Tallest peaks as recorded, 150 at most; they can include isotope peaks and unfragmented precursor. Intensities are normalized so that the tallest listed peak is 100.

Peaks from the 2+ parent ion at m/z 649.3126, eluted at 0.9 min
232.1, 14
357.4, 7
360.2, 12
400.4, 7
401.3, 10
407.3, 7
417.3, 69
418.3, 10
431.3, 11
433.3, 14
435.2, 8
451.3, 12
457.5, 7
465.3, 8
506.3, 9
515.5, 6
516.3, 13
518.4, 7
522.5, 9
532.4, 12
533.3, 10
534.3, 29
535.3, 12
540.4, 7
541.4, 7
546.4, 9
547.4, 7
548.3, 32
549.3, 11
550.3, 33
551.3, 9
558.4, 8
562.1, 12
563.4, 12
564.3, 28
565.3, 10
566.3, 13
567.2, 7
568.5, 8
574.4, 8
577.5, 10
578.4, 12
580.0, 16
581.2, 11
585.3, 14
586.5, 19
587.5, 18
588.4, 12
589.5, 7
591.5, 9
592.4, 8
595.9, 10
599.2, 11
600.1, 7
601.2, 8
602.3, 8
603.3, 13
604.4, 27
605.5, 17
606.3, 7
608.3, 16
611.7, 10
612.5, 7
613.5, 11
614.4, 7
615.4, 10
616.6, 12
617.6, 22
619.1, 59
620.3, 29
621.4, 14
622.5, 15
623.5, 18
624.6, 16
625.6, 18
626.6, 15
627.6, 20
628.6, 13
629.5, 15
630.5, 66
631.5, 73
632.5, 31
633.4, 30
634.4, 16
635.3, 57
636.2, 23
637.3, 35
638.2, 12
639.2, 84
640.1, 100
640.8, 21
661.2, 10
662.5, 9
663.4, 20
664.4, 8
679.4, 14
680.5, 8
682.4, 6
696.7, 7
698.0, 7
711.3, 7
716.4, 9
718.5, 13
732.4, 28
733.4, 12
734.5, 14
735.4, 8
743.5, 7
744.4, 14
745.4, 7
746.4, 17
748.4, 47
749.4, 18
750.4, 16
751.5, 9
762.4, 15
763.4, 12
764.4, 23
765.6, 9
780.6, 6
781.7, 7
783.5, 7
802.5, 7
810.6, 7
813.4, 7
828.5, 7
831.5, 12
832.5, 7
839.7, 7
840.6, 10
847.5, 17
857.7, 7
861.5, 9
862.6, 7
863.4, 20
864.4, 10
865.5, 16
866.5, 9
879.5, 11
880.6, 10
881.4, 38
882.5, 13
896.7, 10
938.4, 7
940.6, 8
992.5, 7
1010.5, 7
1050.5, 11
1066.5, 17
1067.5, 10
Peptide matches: unidentified

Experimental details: Protein digestion was performed with trypsin. The data come from LTQ Orbitrap Velos. Fragment masses are of low resolution, good to about 0.5 m/z.